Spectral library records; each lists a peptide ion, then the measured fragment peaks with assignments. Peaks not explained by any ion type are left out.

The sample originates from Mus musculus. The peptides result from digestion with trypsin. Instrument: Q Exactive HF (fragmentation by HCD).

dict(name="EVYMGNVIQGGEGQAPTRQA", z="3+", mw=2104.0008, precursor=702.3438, mz=[101.072, 102.056, 136.076, 186.088, 187.072, 201.123, 229.118, 242.150, 244.093, 271.141, 286.662, 303.112, 374.171, 392.181, 475.262, 572.316, 591.286, 643.353, 771.412, 775.346, 776.335, 793.357, 811.406, 828.434, 957.465, 1014.494, 1071.520, 1182.551, 1199.583], I=[0.15, 0.09, 0.36, 0.13, 0.09, 0.28, 0.19, 0.09, 0.09, 0.10, 0.25, 0.07, 0.13, 0.12, 0.07, 1.00, 0.12, 0.45, 0.10, 0.18, 0.14, 0.20, 0.07, 0.32, 0.06, 0.10, 0.44, 0.09, 0.23], label=["immonium Q", "a1", "immonium Y", "internal QG", "internal GE", "a2", "b2", "internal IQ", "internal GGE", "internal GNV", "y5++", "internal MGN", "b3-H2O", "b3", "y4", "y5", "y12-H2O++", "y6", "y7", "b7-H2O", "b7-NH3", "b7", "y8-NH3", "y8", "y9", "y10", "y11", "y12-NH3", "y12"])
Conf.: confident